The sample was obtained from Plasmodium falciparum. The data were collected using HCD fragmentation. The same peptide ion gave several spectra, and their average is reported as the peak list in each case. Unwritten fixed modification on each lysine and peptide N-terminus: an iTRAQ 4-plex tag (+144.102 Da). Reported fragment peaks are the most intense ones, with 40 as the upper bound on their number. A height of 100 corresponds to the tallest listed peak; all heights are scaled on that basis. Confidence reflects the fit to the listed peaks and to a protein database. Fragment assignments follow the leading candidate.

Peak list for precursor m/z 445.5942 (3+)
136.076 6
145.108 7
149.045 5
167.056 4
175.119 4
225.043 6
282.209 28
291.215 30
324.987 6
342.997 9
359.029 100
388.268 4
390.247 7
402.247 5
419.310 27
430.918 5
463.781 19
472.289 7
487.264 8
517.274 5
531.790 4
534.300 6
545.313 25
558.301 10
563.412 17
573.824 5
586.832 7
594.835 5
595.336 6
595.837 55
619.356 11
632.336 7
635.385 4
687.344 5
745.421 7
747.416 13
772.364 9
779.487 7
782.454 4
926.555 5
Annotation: y1 +K 291.215, y2 +K 563.412, y2++ 282.209, y4 +TD 779.487, y4++ 390.247, y5 +F 926.555, y5++ 463.781, y6++ +Y 545.313, b5 772.364, imm Y 136.076, tag ion 145.108
Candidate peptides:
1) TYFTDKK: 99%
PTMs: only the fixed ones; Molecular formula: C54[13C]9H99N12[15N]3O16; Theoretical neutral mass: 1333.7607 Da; Explained intensity: 32%; Order not shown by the fragments: T4-D5